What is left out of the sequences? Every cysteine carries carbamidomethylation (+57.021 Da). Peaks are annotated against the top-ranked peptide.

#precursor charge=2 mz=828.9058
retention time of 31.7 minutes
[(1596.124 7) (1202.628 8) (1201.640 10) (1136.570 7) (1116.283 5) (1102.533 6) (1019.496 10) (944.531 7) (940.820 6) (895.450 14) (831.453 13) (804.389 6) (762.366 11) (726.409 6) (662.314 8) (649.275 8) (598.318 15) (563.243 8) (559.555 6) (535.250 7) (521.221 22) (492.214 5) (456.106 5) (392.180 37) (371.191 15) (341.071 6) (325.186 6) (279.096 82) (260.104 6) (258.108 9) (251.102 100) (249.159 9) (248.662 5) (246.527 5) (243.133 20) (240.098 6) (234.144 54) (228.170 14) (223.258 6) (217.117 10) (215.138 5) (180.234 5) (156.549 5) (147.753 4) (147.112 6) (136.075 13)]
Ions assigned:
* 234.14 = y2 +KS
* 895.45 = y8
* 279.10 = b2 +DY
* 392.18 = b3 +L
* 521.22 = b4 +E
* 649.28 = b5 +Q
* 762.37 = b6 +L
* 1019.50 = b8 +KE
* 217.12 = y2-NH3
* 831.45 = y8-CH4SO
* 944.53 = y9-CH4SO
* 1201.64 = y11-CH4SO
* 1102.53 = b9-CH4SO
* 251.10 = a2
* 215.14 = int. LE-CO
* 228.17 = int. VK
* 240.10 = int. EQ-H2O
* 243.13 = int. LE
* 258.11 = int. EQ
* 371.19 = int. LEQ
* 136.08 = immonium Y
Candidates, best first:
1. DYLEQLKEM(+15.99)SAVKS - 99%
Modified residues: oxidation on M9
Chemical formula: C71H117N17O26S
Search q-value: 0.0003
Source protein: GH3 auxin-responsive promoter (Fjoh_1713, A5FJ81)
Organism: Flavobacterium johnsoniae
Neutral mass: 1655.797 Da
Order not fixed by the main ion series: D1-Y2, K7-E8, M9-V12, K13-S14

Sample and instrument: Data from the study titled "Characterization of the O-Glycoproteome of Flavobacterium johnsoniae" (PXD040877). Sample organism: Flavobacterium johnsoniae UW101. Experimental condition: strain: UW101; material: soluble fraction; extract: SDS-PAGE gel bands, trypsin digest. Digestion of the proteins employed trypsin. MS instrument: Orbitrap Fusion Lumos.